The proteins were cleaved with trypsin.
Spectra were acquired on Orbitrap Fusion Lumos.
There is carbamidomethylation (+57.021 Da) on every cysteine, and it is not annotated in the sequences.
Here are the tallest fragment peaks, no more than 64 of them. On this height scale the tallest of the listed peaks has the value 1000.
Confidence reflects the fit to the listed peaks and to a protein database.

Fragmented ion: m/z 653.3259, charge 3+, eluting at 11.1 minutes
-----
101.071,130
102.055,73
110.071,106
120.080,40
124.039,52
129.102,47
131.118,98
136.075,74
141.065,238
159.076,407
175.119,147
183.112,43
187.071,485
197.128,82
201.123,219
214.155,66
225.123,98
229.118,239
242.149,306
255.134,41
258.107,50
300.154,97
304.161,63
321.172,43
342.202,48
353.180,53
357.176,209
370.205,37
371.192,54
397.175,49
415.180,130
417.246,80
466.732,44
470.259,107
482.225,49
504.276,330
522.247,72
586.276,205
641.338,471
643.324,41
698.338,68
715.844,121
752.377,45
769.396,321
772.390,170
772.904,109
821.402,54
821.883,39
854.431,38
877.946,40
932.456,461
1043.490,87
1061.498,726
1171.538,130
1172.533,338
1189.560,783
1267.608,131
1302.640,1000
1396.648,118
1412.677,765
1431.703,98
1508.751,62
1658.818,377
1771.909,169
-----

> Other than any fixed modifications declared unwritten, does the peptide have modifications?
None to report.

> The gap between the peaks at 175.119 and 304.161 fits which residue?
Taking the difference yields 129.042, in agreement with glutamate (E), residue mass 129.043.

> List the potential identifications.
{"GELDLQLQEYQHSLER": "99%"}

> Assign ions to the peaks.
175.119 -> y1; 304.161 -> y2; 417.246 -> y3; 504.276 -> y4; 641.338 -> y5; 321.172 -> y5(2+); 932.456 -> y7; 466.732 -> y7(2+); 1061.498 -> y8; 1302.640 -> y10; 715.844 -> y11(2+); 772.390 -> y12(2+); 1658.818 -> y13; 1771.909 -> y14; 187.071 -> b2; 300.154 -> b3; 415.180 -> b4; 769.396 -> b7; 1189.560 -> b10; 1043.490 -> y8-H2O; 522.247 -> y8-H2O(2+); 1171.538 -> y9-H2O; 586.276 -> y9-H2O(2+); 1412.677 -> y11-H2O; 821.402 -> y13-NH3(2+); 877.946 -> y14-NH3(2+); 397.175 -> b4-H2O; 752.377 -> b7-NH3; 1172.533 -> b10-NH3; 159.076 -> a2; 183.112 -> internal SL-H2O; 201.123 -> internal SL; 214.155 -> internal LQ-CO; 229.118 -> internal LD; 242.149 -> internal LQ; 258.107 -> internal QE; 342.202 -> internal LDL; 353.180 -> internal LQE-H2O; 357.176 -> internal DLQ; 370.205 -> internal QLQ; 371.192 -> internal LQE; 470.259 -> internal LDLQ; 101.071 -> imm(Q); 102.055 -> imm(E); 110.071 -> imm(H); 136.075 -> imm(Y)

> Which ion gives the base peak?
Ion: y10. m/z: 1302.640. Corresponds to the last 10 residues (LQEYQHSLER), charge 1+.